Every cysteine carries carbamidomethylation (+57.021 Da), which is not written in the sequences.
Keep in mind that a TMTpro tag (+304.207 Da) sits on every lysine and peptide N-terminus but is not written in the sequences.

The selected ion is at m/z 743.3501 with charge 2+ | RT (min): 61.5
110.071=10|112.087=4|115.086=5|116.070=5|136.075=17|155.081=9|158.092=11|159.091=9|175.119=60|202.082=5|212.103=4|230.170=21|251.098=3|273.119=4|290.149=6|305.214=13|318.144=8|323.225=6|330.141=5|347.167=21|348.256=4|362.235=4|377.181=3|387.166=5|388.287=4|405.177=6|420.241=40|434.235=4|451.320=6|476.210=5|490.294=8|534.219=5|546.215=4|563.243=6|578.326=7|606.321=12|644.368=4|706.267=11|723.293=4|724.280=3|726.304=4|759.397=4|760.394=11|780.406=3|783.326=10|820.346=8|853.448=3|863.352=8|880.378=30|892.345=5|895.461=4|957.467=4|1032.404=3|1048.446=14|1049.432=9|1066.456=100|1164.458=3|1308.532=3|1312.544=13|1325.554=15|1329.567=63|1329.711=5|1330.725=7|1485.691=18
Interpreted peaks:
| m/z | ion |
|---|---|
| 175.119 | y1 |
| 290.149 | y2 |
| 347.167 | y3 |
| 476.210 | y4 |
| 563.243 | y5 |
| 726.304 | y6 |
| 783.326 | y7 |
| 880.378 | y8 |
| 1066.456 | y9 |
| 420.241 | b1 |
| 606.321 | b2 |
| 760.394 | b4 |
| 158.092 | y1-NH3 |
| 273.119 | y2-NH3 |
| 330.141 | y3-NH3 |
| 546.215 | y5-NH3 |
| 863.352 | y8-NH3 |
| 1048.446 | y9-H2O |
| 1049.432 | y9-NH3 |
| 578.326 | a2 |
| 1485.691 | precursor |
| 155.081 | int PG |
| 318.144 | int PGY |
| 405.177 | int PGYS |
| 534.219 | int PGYSE |
| 112.087 | imm(R-NH3) |
| 136.075 | imm(Y) |
| 159.091 | imm(W) |
| 305.214 | intact tag |
Best candidate: DWPGYSEGDR - 0.99
PTMs: only the fixed ones
Formula: C59[13C]7H93N15[15N]2O22
Theoretical neutral mass: 1484.6857 Da
Matched intensity: 63%
Cleavages seen: 9 of 9
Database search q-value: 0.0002
Residues the ladder does not order: none

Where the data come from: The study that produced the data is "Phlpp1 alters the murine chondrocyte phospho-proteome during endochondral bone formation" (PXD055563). Sample species: Mus musculus. Sample details: material: chondrocytes; extract: total protein (unenriched); fraction: 05. The enzyme used for digestion was trypsin. Spectra were acquired on Orbitrap Fusion Lumos.